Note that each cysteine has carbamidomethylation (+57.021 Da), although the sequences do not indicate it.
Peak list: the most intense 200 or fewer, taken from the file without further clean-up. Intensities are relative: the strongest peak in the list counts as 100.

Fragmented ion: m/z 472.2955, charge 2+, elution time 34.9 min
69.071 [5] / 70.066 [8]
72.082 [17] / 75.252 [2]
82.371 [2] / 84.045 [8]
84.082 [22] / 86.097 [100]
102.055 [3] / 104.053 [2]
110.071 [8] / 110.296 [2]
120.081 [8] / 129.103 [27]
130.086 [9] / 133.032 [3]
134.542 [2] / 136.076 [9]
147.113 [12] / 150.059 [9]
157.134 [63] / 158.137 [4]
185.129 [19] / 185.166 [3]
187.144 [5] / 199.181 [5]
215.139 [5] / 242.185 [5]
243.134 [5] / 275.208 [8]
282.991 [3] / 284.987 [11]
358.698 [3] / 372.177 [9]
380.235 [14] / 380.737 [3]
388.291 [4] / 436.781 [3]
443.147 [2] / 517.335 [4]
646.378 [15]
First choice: ALIEELKK
Chance of being right: 99%
Matched intensity: 76%
Backbone bonds with an ion: 7 of 7
Residues whose order the peaks leave open: none
Interpreted peaks:
ion	m/z
imm L/I	86.10
a2	157.13
y1-H2O	129.10
imm K-NH3	84.08
b2	185.13
y5	646.38
y6++	380.24
y1	147.11
internal IEE	372.18
y1-NH3	130.09
y2	275.21
imm E-H2O	84.05
internal LK	242.19
internal IE-CO	215.14
internal IE	243.13
y3	388.29
y4	517.34
a2 iso1	158.14
y6++ iso1	380.74
y7++	436.78
imm E	102.06

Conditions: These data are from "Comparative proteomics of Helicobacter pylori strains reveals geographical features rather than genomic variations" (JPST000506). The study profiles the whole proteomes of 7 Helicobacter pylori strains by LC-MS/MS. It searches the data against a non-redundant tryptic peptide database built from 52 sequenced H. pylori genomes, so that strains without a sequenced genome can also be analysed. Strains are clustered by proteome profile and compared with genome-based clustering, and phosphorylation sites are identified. Recorded for this sample: organism: Helicobacter pylori. The protease used was trypsin.